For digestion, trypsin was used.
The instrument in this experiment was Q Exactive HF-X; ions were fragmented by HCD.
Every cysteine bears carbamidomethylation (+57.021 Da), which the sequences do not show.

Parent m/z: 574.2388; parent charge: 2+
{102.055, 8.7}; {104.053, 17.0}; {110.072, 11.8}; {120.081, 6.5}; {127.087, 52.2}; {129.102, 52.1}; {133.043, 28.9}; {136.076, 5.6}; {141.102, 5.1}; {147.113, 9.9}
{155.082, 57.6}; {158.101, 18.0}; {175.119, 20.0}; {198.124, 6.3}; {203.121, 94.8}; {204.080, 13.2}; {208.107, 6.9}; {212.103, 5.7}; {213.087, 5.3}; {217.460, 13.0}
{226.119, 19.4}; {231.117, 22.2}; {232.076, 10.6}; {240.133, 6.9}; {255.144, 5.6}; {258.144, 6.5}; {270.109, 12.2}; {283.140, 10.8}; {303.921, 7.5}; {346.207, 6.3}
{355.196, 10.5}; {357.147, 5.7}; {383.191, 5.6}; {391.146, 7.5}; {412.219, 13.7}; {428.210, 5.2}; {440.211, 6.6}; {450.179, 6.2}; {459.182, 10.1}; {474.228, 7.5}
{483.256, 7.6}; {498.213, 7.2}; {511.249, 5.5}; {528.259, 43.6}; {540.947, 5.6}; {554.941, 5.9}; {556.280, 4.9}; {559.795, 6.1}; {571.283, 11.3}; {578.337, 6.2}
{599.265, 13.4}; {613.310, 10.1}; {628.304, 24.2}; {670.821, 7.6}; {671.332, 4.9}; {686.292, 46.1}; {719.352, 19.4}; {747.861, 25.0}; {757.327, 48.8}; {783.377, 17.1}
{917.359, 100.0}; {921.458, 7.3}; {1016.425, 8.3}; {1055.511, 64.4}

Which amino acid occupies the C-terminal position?
R (arginine).

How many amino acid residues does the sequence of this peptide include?
It has 9 residues.

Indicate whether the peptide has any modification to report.
No modification to report.

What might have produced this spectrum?
MVCASTCYR
P(correct): 99%

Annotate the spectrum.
{"175.119": "y1", "498.213": "y3", "599.265": "y4", "686.292": "y5", "757.327": "y6", "917.359": "y7", "459.182": "y7^2+", "1016.425": "y8", "231.117": "b2", "391.146": "b3", "450.179": "y7-H2O^2+", "203.121": "a2", "104.053": "Imm-M", "133.043": "Imm-C(cam)", "136.076": "Imm-Y"}

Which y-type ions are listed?
y1, y3, y4, y5, y6, y7 and y8.

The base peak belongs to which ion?
m/z 917.359 is labelled y7, which refers to the last 7 residues (CASTCYR), charge 1+.